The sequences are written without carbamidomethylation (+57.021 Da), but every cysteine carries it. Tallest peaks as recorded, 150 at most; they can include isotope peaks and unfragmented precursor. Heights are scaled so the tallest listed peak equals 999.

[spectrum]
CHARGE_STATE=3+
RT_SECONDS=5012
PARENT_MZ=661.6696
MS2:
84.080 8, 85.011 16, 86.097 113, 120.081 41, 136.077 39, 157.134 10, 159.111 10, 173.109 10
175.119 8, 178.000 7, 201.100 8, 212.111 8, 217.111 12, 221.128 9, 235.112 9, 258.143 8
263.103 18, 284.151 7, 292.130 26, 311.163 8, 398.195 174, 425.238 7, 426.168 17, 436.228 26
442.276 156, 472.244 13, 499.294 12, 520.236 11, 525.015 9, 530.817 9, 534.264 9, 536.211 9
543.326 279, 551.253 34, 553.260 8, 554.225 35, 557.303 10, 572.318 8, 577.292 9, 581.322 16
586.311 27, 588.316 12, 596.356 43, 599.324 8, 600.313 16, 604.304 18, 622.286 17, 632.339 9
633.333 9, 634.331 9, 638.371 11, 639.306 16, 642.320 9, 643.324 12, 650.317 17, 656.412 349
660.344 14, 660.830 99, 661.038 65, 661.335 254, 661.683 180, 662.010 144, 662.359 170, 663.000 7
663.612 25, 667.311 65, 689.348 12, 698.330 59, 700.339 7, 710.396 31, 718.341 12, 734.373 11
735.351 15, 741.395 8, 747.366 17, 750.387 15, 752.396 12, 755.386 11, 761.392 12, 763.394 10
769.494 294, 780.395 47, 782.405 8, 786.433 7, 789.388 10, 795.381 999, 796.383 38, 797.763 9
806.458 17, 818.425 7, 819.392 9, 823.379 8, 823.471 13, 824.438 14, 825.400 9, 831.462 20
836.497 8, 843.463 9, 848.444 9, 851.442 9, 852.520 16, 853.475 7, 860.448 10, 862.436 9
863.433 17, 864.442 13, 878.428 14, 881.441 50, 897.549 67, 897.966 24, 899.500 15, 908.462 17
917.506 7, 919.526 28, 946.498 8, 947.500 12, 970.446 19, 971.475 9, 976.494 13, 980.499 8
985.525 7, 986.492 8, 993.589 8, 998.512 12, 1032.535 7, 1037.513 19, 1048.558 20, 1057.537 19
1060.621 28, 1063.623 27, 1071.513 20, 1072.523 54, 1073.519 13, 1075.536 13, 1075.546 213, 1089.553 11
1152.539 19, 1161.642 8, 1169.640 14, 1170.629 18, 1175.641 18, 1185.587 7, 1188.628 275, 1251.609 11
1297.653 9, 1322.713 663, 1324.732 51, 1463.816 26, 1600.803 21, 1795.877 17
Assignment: VGTAFQKVDEIPFDFNR - very strong, 99%
Modifications: none
Elemental formula: C91H135N23O27
Theoretical neutral mass: 1981.9898 Da
Share of listed intensity explained: 34%
Backbone bonds with an ion: 11 of 16
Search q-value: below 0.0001
Observed mass: 1981.987 Da
Order taken from the database: V1-T3, A4-Q6, F15-N16
Labelled peaks: [(795.381, "y6"), (1188.628, "b11"), (1075.546, "b10"), (398.195, "y6++"), (86.097, "imm(L/I)"), (698.330, "y5"), (120.081, "imm(F)"), (796.383, "y6 M+1"), (551.253, "y4"), (586.311, "b11-NH3++"), (436.228, "y3"), (831.462, "b8"), (1037.513, "y8"), (1152.539, "y9"), (1057.537, "b10-H2O"), (604.304, "b6"), (1170.629, "b11-H2O"), (863.433, "y14++"), (908.462, "y7"), (472.244, "int. KVDE"), (1251.609, "y10"), (634.331, "b12-H2O++"), (819.392, "y13-NH3++"), (258.143, "b3"), (946.498, "b9"), (175.119, "y1"), (84.080, "imm(K-NH3)")]
Probably mixed in: FDYQLLTPGLR (2+), giving b2 263.103, b3 426.168, y4 442.276, y5 543.326, b4 554.225, y6 656.412, b5 667.311, y7 769.494, b6 780.395, b7 881.441, y8 897.549, y9 1060.621, y10 1175.641

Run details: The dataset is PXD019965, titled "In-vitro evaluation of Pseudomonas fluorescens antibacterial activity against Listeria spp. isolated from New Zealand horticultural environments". Material from Pseudomonas fluorescens was analysed. Sample conditions: material: cells; medium: BHI broth; time: 24 h growth; extract: whole-cell lysate, tryptic digest. Proteins were cut into peptides with trypsin. Spectrometer: TripleTOF 6600.